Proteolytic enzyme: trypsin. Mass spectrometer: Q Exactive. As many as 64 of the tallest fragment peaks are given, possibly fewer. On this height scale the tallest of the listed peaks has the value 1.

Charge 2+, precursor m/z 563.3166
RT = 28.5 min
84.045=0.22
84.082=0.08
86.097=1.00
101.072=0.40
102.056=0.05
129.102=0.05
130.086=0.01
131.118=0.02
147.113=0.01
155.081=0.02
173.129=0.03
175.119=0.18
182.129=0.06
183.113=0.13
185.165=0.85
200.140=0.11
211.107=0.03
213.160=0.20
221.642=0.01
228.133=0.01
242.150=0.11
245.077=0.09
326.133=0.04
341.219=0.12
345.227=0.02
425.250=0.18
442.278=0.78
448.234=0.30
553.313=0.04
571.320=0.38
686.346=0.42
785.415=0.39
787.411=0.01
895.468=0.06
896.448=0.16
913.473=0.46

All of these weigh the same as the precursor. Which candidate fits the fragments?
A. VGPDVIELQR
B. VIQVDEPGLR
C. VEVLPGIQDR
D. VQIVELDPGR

B
Match counts for b and y ions: 1 for A, 9 for B, 1 for C and 5 for D.

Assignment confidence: almost certain
Labelled peaks:
84.045 → imm. E-H2O
86.097 → imm. L/I
101.072 → imm. Q
102.056 → imm. E
155.081 → int PG
175.119 → y1
185.165 → a2
200.140 → int QV-CO
213.160 → b2
228.133 → int QV
242.150 → int IQ
245.077 → int DE
341.219 → b3
345.227 → y3
425.250 → y4-NH3
442.278 → y4
448.234 → y8-H2O++
553.313 → y5-H2O
571.320 → y5
686.346 → y6
785.415 → y7
895.468 → y8-H2O
896.448 → y8-NH3
913.473 → y8